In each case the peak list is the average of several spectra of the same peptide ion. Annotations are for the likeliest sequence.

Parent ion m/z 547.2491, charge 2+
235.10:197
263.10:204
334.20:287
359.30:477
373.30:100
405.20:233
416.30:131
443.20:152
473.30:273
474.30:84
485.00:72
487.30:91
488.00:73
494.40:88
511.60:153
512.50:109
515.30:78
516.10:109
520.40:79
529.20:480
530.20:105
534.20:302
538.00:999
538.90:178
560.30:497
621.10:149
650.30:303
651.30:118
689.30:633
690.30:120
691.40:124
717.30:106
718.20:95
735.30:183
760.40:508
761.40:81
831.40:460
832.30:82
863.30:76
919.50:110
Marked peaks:
mz,ion
235.10,a2
263.10,b2
334.20,b3
359.30,y3
405.20,b4
416.30,y8^2+
473.30,y4
474.30,y4 M+1
534.20,b5
538.00,p-H2O^2+
560.30,y5
689.30,y6
690.30,y6 M+1
717.30,b7-H2O
735.30,b7
760.40,y7
761.40,y7 M+1
831.40,y8
919.50,b9
Sequence: DFAAESNPSR, 0.99
Modifications: none | Chemical formula: C45H68N14O18 | Explained intensity: 68% | Backbone bonds with an ion: 7 of 9

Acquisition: Species sampled: Schizosaccharomyces pombe. Fragmentation by CID. Fragment masses are of low resolution, good to about 0.5 m/z.